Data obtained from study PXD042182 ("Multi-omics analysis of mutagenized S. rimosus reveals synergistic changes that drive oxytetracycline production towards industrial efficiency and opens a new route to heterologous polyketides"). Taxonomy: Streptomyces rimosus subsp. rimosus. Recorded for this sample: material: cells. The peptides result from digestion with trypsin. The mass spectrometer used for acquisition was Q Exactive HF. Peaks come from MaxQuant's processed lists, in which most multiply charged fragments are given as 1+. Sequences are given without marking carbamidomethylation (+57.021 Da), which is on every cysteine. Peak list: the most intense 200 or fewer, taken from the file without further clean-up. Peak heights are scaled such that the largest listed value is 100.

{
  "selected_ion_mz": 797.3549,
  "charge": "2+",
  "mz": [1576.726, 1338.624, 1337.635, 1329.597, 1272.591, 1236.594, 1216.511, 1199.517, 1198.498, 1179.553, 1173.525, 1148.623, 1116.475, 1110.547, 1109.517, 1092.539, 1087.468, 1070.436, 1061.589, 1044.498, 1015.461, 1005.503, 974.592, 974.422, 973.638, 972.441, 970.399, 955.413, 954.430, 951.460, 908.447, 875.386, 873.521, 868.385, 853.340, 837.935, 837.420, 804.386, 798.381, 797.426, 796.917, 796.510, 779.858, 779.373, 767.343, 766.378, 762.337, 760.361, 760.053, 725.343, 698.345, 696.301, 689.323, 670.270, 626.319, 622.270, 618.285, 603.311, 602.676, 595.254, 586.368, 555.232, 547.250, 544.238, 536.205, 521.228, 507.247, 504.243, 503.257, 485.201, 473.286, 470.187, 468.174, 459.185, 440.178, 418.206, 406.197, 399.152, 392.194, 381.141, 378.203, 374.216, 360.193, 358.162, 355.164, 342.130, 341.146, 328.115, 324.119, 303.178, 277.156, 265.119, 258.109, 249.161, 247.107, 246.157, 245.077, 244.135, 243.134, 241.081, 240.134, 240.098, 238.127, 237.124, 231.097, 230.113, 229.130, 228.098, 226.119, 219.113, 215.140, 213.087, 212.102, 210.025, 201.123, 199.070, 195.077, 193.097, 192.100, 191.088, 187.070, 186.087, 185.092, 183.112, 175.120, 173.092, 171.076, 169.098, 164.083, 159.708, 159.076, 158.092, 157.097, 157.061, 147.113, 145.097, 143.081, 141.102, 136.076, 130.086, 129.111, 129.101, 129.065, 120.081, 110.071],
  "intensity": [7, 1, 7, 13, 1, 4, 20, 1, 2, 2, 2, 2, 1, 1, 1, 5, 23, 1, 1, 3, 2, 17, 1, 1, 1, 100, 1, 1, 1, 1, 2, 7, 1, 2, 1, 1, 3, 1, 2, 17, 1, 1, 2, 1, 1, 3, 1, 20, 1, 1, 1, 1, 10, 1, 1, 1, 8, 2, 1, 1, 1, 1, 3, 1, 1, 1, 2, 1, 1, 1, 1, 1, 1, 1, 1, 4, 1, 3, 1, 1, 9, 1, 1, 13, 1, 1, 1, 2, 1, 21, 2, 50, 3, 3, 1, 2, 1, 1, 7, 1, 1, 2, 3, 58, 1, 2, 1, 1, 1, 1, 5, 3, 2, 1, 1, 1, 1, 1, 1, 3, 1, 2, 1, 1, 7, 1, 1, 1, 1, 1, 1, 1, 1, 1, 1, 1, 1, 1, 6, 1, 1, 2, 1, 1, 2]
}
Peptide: TYLEDPDAAAEDGAR [confident, 99%]
Modified residues: none | Molecular formula: C66H100N18O28 | Monoisotopic mass: 1592.6954 Da | Mass error: -0.1 ppm | Explained intensity: 74% | Source protein: D-inositol 3-phosphate glycosyltransferase (SRIMR7_08435, A0ABY3Z0Y8) | Location: 280-294 | Measured neutral mass: 1592.695 Da
Fragment ions: 175.120 = y(1) | 246.157 = y(2) | 303.178 = y(3) | 418.206 = y(4) | 547.250 = y(5) | 618.285 = y(6) | 689.323 = y(7) | 760.361 = y(8) | 875.386 = y(9) | 972.441 = y(10) | 1087.468 = y(11) | 544.238 = y(11)^2 | 1216.511 = y(12) | 1329.597 = y(13) | 265.119 = b(2) | 378.203 = b(3) | 507.247 = b(4) | 622.270 = b(5) | 158.092 = y(1)-NH3 | 229.130 = y(2)-NH3 | 954.430 = y(10)-H2O | 955.413 = y(10)-NH3 | 1070.436 = y(11)-NH3 | 1198.498 = y(12)-H2O | 247.107 = b(2)-H2O | 360.193 = b(3)-H2O | 237.124 = a(2) | 129.065 = internal-GA | 143.081 = internal-AA | 159.076 = internal-DA-CO | 185.092 = internal-DP-CO | 187.070 = internal-DA | 213.087 = internal-DP | 215.140 = internal-LE-CO | 243.134 = internal-LE | 245.077 = internal-ED | 249.161 = internal-YL-CO | 258.109 = internal-DAA | 277.156 = internal-YL | 324.119 = internal-EDP-H2O | 328.115 = internal-DPD | 342.130 = internal-EDP | 355.164 = internal-PDAA | 358.162 = internal-LED | 399.152 = internal-DPDA | 406.197 = internal-YLE | 521.228 = internal-YLED | 136.076 = imm. Y | 238.127 = a(2) M+1 | 244.135 = internal-LE M+1